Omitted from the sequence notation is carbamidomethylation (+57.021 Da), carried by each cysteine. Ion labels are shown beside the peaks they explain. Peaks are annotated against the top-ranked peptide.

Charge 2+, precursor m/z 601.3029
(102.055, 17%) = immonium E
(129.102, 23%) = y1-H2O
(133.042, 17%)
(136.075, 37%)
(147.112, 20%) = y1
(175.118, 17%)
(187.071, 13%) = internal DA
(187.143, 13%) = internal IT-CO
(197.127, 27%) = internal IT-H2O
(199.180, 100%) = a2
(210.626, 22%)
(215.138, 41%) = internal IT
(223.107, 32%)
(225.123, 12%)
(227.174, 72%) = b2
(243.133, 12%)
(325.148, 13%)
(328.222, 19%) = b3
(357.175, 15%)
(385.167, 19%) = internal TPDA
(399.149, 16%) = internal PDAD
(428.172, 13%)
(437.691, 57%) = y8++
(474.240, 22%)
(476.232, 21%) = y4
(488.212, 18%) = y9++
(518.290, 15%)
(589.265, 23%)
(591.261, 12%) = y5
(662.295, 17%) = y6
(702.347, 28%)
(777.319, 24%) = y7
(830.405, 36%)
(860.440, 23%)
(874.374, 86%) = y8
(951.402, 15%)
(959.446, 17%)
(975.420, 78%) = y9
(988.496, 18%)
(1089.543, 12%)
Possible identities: {"LITPDADAEEK": "99%"}
Monoisotopic mass: 1200.5874 Da | Precursor error: +3.2 ppm | Intensity explained: 63% | Bond coverage: 7 of 10 | Source protein: Caprin-1-like (LOC116302796, A0A6P8IND7) | Stretches of unproven order: A8-E10

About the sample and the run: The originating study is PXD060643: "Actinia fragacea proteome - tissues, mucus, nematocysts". Organism of origin: Actinia fragacea. Protease used: trypsin. The measurements were made on Q Exactive HF.